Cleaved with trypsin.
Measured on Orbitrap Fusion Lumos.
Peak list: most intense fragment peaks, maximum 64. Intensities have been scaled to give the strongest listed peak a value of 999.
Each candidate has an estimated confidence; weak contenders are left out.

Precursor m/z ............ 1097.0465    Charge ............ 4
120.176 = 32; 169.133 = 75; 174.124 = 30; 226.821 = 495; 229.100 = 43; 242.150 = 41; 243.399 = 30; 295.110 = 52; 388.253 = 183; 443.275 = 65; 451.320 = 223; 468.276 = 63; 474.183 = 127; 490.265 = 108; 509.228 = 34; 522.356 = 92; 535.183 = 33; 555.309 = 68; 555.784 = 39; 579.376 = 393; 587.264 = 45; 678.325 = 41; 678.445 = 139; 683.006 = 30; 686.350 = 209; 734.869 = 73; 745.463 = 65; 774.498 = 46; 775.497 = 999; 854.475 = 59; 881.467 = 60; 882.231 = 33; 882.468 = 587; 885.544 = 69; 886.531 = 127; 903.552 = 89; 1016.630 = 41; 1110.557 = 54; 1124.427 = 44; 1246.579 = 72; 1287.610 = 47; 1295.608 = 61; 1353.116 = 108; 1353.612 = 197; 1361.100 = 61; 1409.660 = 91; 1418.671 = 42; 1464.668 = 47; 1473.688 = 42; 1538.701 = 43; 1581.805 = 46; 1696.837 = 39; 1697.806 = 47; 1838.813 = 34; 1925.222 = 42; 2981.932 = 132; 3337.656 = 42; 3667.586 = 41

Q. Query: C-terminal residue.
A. Lysine, K.

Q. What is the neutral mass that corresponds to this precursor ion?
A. In daltons, 4384.157, from (m/z − 1.00728) × 4.

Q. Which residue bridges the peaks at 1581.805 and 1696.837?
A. The difference is 115.032, which corresponds to asparagine (N) with deamidation, residue mass 115.027.

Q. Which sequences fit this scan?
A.
1) (+304.21)-YSMPVPMMNIIN(+0.98)GGEHADNNVDIQEFM(+15.99)IQPVGAK(+304.21) (90%)

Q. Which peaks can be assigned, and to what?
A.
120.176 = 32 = unknown; 169.133 = 75 = unknown; 174.124 = 30 = unknown; 226.821 = 495 = unknown; 229.100 = 43 = MP internal; 242.150 = 41 = IQ internal; 243.399 = 30 = unknown; 295.110 = 52 = FM(+15.99) internal; 388.253 = 183 = y5^2+; 443.275 = 65 = unknown; 451.320 = 223 = y1; 468.276 = 63 = b1; 474.183 = 127 = PMMN internal; 490.265 = 108 = unknown; 509.228 = 34 = unknown; 522.356 = 92 = y2; 535.183 = 33 = unknown; 555.309 = 68 = b2; 555.784 = 39 = unknown; 579.376 = 393 = y3; 587.264 = 45 = PMMNI internal; 678.325 = 41 = unknown; 678.445 = 139 = y4; 683.006 = 30 = unknown; 686.350 = 209 = b3; 734.869 = 73 = unknown; 745.463 = 65 = unknown; 774.498 = 46 = unknown; 775.497 = 999 = y5; 854.475 = 59 = a5; 881.467 = 60 = unknown; 882.231 = 33 = unknown; 882.468 = 587 = b5; 885.544 = 69 = unknown; 886.531 = 127 = y6-NH3; 903.552 = 89 = y6; 1016.630 = 41 = y7; 1110.557 = 54 = b7; 1124.427 = 44 = unknown; 1246.579 = 72 = unknown; 1287.610 = 47 = unknown; 1295.608 = 61 = b21^2+; 1353.116 = 108 = b22^2+; 1353.612 = 197 = b22^2+ 13C; 1361.100 = 61 = unknown; 1409.660 = 91 = b23^2+; 1418.671 = 42 = unknown; 1464.668 = 47 = unknown; 1473.688 = 42 = b24^2+; 1538.701 = 43 = unknown; 1581.805 = 46 = b11; 1696.837 = 39 = b12; 1697.806 = 47 = unknown; 1838.813 = 34 = unknown; 1925.222 = 42 = unknown; 2981.932 = 132 = unknown; 3337.656 = 42 = unknown; 3667.586 = 41 = unknown

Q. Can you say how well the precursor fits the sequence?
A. Taking 1097.0447 as the calculated m/z, the error equals +1.6 ppm.

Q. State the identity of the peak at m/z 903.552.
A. Ion: y6. m/z: 903.552. Corresponds to the last 6 residues (QPVGAK), charge 1+.

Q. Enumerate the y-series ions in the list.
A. y1, y2, y3, y4, y5, y6 and y7.

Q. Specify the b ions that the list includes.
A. b1, b2, b3, b5, b7, b11, b12, b21, b22, b23 and b24.